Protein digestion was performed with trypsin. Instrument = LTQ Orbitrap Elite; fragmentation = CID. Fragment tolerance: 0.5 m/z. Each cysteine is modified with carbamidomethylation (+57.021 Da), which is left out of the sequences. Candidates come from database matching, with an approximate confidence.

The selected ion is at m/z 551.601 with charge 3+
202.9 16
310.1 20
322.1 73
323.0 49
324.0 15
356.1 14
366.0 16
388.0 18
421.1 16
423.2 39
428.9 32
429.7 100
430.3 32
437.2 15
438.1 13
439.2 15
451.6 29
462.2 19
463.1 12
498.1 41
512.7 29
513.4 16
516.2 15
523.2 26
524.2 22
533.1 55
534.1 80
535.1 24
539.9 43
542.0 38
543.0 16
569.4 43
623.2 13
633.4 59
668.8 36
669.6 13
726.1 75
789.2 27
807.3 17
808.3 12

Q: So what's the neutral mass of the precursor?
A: The calculation (m/z − 1.00728) × 3 returns 1651.781 Da.

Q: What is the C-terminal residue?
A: Arginine, symbol R.

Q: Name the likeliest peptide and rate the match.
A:
- SDNAQLTGLCDRFR [very high, 99%]

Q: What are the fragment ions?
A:
726.1 y12++
322.1 y2
633.4 y10++
569.4 y9++
668.8 y11++
512.7 y8++
462.2 y7++
388.0 b4
366.0 b7++
202.9 b2
516.2 b5